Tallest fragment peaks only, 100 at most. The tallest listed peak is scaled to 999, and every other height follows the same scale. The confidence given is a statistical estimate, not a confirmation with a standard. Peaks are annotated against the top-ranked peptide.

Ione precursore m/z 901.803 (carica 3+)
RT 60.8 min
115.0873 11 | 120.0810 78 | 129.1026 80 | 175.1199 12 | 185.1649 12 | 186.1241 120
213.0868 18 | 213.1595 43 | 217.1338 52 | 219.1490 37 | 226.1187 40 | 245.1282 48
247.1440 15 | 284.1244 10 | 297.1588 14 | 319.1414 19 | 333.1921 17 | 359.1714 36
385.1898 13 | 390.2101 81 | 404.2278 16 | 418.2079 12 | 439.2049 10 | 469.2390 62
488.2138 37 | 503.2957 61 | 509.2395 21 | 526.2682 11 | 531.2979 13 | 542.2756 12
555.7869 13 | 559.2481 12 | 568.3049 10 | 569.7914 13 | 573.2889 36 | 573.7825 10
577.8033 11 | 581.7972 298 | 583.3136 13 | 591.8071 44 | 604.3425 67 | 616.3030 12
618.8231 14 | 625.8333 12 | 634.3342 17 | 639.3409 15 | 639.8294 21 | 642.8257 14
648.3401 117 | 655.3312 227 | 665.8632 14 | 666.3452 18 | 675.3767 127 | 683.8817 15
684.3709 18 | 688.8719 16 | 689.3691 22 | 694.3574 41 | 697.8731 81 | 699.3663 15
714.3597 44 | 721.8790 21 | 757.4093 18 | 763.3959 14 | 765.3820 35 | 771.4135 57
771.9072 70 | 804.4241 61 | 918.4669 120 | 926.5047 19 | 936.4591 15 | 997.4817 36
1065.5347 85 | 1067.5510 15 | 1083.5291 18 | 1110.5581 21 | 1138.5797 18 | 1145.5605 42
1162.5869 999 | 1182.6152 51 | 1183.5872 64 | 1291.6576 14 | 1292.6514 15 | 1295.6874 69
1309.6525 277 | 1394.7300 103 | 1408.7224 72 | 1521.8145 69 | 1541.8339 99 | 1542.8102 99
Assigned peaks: 175.1199 = y1; 333.1921 = y3; 390.2101 = y4; 503.2957 = y5; 604.3425 = y6; 675.3767 = y7; 804.4241 = y8; 918.4669 = y9; 1065.5347 = y10; 1162.5869 = y11; 581.7972 = y11++; 1309.6525 = y12; 655.3312 = y12++; 1408.7224 = y13; 1521.8145 = y14; 186.1241 = b2; 469.2390 = b5; 694.3574 = b7; 765.3820 = b8; 936.4591 = b10; 1083.5291 = b11; 591.8071 = b12++; 1295.6874 = b13; 648.3401 = b13++; 1394.7300 = b14; 697.8731 = b14++; 1541.8339 = b15; 771.4135 = b15++; 245.1282 = y2-NH3; 1145.5605 = y11-NH3; 573.2889 = y11-NH3++; 1291.6576 = y12-H2O; 1292.6514 = y12-NH3; 120.0810 = b3-H2O++; 226.1187 = b5-H2O++; 639.3409 = b13-H2O++; 639.8294 = b13-NH3++; 688.8719 = b14-H2O++; 689.3691 = b14-NH3++; 185.1649 = int VL-CO; 213.0868 = int PD; 213.1595 = int VL; 219.1490 = int FV-CO; 247.1440 = int FV; 284.1244 = int APD; 297.1588 = int PQA; 319.1414 = int GNF; 359.1714 = int PFN; 418.2079 = int GNFV; 488.2138 = int PFNE; 509.2395 = int PDPQA; 559.2481 = int PFNEA
Top candidate: GKAPDPQAGNFVLVFPFNEATLGASR [99%]
Chemical formula: C123H187N33O36
Monoisotopic mass: 2702.3816 Da
Matched intensity: 81%
Cleavages seen: 19 of 25
Source protein: Probable tubulin polyglutamylase TTLL2 (TTLL2, Q9BWV7)
Location: 546-571
Neutral mass: 2702.387 Da

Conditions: The sample was taken from Homo sapiens. The peptides come from proteins digested with trypsin. Precursors were fragmented using HCD.